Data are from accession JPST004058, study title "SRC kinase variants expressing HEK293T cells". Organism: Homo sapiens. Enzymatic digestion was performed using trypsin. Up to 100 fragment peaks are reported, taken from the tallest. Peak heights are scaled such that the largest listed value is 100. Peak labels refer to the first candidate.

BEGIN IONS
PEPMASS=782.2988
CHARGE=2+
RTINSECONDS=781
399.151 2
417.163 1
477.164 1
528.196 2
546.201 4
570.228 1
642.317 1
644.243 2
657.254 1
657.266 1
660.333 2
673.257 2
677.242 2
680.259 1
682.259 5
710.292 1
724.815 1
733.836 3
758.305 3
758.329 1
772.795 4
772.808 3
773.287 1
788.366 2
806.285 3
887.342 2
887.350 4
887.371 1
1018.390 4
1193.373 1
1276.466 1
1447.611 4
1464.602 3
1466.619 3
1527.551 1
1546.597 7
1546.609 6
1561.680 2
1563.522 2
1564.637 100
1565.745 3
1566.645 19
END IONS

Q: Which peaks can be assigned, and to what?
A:
399.151	b4-18
417.163	b4
528.196	b5-18
546.201	b5
570.228	y5
657.266	y6
660.333	y7-98
673.257	y12-18^2+
677.242	b6
682.259	y12^2+
758.305	y7
773.287	precursor-18^2+
806.285	b7
887.350	y8
1018.390	y9
1276.466	y11

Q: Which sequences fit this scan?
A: AESEEMETSQAGS[+79.9663]K [90%]; or AESEEMETS[+79.9663]QAGSK [5%]

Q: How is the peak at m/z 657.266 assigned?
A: mz=657.266; ion=y6; description=the last 6 residues (SQAGSK), charge 1+

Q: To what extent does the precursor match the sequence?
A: The theoretical value, m/z 782.2977, yields a relative error of +1.5 ppm.

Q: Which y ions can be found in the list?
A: y5, y6, y7, y8, y9, y11 and y12.

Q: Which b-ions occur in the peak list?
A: b4, b5, b6 and b7.